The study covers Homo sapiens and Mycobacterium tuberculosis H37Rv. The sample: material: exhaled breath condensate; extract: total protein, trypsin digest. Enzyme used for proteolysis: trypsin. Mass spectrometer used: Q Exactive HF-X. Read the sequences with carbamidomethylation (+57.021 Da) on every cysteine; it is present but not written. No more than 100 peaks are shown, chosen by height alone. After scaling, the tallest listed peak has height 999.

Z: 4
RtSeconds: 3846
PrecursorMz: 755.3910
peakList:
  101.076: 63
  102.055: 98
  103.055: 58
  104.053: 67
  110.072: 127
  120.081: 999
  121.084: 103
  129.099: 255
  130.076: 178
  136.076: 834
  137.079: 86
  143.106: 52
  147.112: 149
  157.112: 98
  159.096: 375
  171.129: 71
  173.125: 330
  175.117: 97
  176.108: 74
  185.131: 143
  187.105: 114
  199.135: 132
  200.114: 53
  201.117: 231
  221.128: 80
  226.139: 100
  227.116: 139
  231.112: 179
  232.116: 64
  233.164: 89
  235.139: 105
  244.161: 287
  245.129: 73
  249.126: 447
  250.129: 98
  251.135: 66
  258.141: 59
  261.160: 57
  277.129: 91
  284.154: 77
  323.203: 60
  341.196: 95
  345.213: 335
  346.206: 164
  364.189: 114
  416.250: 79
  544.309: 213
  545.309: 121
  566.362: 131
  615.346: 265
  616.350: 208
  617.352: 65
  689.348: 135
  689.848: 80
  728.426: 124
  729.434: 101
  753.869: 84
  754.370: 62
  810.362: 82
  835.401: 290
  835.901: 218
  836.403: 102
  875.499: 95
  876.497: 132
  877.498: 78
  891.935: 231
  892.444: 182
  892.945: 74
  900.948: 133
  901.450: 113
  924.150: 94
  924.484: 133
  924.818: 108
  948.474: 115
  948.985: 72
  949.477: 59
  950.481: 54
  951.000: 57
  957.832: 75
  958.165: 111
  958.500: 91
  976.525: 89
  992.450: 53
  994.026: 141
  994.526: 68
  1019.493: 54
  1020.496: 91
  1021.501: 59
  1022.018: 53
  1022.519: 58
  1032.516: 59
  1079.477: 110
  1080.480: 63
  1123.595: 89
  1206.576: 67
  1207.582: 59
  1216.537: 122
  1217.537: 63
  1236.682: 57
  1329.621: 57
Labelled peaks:
ion	m/z
y1 +R	175.117
y11 2+	689.348
y13 2+ +YE	835.401
y14 2+ +I	891.935
y16 2+ +FL	1022.018
y22 3+	924.150
y23 3+ +T	957.832
b2 +FT	249.126
b8	976.525
b9 +F	1123.595
b10 +L	1236.682
b2-H2O	231.112
a2	221.128
immonium E	102.055
immonium M	104.053
immonium H	110.072
immonium F	120.081
immonium Y	136.076
immonium F isotope	121.084
immonium Y isotope	137.079
b2-H2O isotope	232.116
b2 isotope	250.129
y11 2+ isotope	689.848
y13 2+ isotope	835.901
y13 2+ 2nd isotope	836.403
y14 2+ isotope	892.444
y14 2+ 2nd isotope	892.945
y22 3+ isotope	924.484
y22 3+ 2nd isotope	924.818
y23 3+ isotope	958.165
y23 3+ 2nd isotope	958.500
y16 2+ isotope	1022.519
Proposed peptide: FTVDRPFLFLIYEHRTSCLLFMGR - 90%
Chemical formula: C141H212N36O34S2
Matched intensity: 42%
Backbone bonds with an ion: 8 of 23
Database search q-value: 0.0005
Source protein: Heparin cofactor 2 (SERPIND1, P05546)
Position in protein: 469-492
Protein's organism: Homo sapiens
Order not fixed by the main ion series: V3-L8, Y12-E13, H14-G23
Further peaks fit a co-eluting peptide: SLYVSATVILHSGSDMVQAER [z=3] - b3 364.189, y9 992.450, y10 1079.477, y11 1216.537, y12 1329.621